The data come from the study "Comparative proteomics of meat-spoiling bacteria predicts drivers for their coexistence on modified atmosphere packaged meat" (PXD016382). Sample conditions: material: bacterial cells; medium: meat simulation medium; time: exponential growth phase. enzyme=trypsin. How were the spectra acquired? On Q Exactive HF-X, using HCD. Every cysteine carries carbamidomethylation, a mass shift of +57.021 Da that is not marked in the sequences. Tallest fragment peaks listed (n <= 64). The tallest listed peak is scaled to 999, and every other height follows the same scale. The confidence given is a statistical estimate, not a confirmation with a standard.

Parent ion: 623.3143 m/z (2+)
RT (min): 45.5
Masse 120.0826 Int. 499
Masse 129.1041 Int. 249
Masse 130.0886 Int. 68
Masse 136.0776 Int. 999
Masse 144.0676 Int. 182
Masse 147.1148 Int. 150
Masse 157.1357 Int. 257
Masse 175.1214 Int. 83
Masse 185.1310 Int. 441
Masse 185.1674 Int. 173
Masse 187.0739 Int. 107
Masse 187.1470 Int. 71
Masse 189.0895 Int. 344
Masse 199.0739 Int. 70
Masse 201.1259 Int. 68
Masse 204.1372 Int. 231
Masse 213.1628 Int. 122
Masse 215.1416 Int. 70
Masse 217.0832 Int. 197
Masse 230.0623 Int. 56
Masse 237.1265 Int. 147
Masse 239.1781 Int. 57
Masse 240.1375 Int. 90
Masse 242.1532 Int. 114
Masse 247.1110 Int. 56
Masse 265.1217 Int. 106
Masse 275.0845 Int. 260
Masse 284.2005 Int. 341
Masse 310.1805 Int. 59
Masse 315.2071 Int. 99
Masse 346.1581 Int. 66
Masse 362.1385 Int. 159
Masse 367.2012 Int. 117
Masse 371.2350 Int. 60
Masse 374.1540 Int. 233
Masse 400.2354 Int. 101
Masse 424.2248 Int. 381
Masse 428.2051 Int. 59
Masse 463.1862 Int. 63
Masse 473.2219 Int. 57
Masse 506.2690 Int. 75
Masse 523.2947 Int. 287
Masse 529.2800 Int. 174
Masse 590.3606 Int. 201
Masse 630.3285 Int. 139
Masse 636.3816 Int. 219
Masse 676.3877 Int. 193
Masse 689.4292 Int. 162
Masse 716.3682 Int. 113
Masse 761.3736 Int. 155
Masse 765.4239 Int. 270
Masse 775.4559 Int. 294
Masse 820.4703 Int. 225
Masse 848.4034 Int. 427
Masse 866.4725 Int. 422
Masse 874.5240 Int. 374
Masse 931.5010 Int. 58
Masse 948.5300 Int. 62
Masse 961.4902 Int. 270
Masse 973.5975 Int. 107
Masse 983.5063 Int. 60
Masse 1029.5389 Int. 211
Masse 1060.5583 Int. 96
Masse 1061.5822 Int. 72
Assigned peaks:
- y(1), 147.1148
- y(2), 204.1372
- y(3), 367.2012
- y(4), 424.2248
- y(5), 523.2947
- y(6), 636.3816
- y(7), 765.4239
- y(8), 866.4725
- y(9), 1029.5389
- b(2), 217.0832
- y(1)-H2O, 129.1041
- y(1)-NH3, 130.0886
- y(5)-NH3, 506.2690
- y(6)-NH3²⁺, 310.1805
- b(2)-H2O, 199.0739
- b(3)-H2O, 362.1385
- b(4)-H2O, 463.1862
- a(2), 189.0895
- Imm-Y, 136.0776
Match: DTYTEIVGYGK
ID confidence: firm, 99%
Modifications: none
Explained intensity: 39%
Backbone bonds with an ion: 9 of 10
Likely also present: AIVLSMTPQER (2+), giving y(1) 175.1214, b(2) 185.1310, b(3) 284.2005, y(4) 529.2800, y(5) 630.3285, y(6) 761.3736, y(7) 848.4034, y(8) 961.4902, y(9) 1060.5583